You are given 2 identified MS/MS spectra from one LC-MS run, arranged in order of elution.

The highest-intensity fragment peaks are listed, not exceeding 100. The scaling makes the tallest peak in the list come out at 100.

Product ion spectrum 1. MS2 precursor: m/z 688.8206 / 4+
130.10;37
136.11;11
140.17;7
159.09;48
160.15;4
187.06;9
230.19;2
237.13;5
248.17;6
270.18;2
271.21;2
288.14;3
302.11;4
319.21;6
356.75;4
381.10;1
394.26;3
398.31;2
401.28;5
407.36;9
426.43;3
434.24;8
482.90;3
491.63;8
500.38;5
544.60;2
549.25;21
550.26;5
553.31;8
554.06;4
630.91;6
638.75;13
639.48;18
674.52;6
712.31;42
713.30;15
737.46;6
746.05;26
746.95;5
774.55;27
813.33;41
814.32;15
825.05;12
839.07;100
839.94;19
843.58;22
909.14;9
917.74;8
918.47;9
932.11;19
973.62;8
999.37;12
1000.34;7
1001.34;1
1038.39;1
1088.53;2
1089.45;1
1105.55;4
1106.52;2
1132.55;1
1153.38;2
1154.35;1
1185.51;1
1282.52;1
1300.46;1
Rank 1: MGQELDGGASEGFFNRGHGAPPGGPGPR
Confidence: 0.90
Theoretical neutral mass: 2751.2572 Da
Precursor mass error: -1.4 ppm
Source protein: Family with sequence similarity 241, member B (Fam241b, F8WHN9)
Precursor neutral mass: 2751.253 Da
Interpreted peaks: 159.09 [b3^2+], 319.21 [y7^2+], 426.43 [y4], 500.38 [y11^2+], 737.46 [y15^2+], 839.07 [y17^2+], 918.47 [a10], 999.37 [y11], 1000.34 [y11 iso1], 1088.53 [y23-H2O^2+], 1132.55 [b12]

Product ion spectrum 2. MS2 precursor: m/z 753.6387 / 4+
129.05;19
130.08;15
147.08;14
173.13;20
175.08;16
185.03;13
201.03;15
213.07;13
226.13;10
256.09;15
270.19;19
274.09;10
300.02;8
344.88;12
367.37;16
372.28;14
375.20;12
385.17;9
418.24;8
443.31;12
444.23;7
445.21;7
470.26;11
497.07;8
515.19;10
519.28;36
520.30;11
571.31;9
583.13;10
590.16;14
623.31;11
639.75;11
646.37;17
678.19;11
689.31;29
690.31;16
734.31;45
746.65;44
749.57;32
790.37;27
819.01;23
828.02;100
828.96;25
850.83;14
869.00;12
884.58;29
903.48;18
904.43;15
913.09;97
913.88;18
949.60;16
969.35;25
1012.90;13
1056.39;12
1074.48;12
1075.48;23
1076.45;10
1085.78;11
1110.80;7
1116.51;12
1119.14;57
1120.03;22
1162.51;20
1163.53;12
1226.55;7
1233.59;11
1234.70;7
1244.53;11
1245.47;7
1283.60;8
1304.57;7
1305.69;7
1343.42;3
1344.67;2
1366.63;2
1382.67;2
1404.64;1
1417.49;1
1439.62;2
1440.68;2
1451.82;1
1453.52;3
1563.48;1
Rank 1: SSLSASLEPDSLGLGSANSSQDSLHKAPKK
Confidence: 0.98
Theoretical neutral mass: 3010.5207 Da
Precursor mass error: +1.6 ppm
Source protein: Liprin-alpha-2 (Ppfia2, Q8BSS9)
Precursor neutral mass: 3010.526 Da
Interpreted peaks: 129.05 [y1-H2O], 147.08 [y1], 175.08 [b2], 270.19 [b3-H2O], 372.28 [y3], 375.20 [b4], 418.24 [a5], 443.31 [y4], 515.19 [b6-H2O], 571.31 [y5], 590.16 [y17^3+], 646.37 [b7], 746.65 [y22^3+], 749.57 [p-H2O^4+], 819.01 [y16-H2O^2+], 828.02 [y16^2+], 884.58 [y17^2+], 913.09 [y18^2+], 969.35 [y19^2+ or b10-H2O], 1012.90 [y20^2+], 1056.39 [b11-H2O], 1074.48 [b11], 1119.14 [y22^2+], 1226.55 [b13-H2O], 1244.53 [b13], 1245.47 [b13 iso1], 1283.60 [y25^2+], 1439.62 [y13], 1440.68 [y13 iso1]

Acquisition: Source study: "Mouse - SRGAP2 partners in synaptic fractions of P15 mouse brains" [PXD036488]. Sample source (organism): Mus musculus. Sample details: strain: Swiss; material: brain synaptic membrane fraction; time: postnatal day 15; extract: co-immunoprecipitation, on-bead tryptic digest. Proteins were proteolysed with trypsin. These are HCD spectra acquired on Orbitrap Fusion. Fragment tolerance: 0.5 m/z.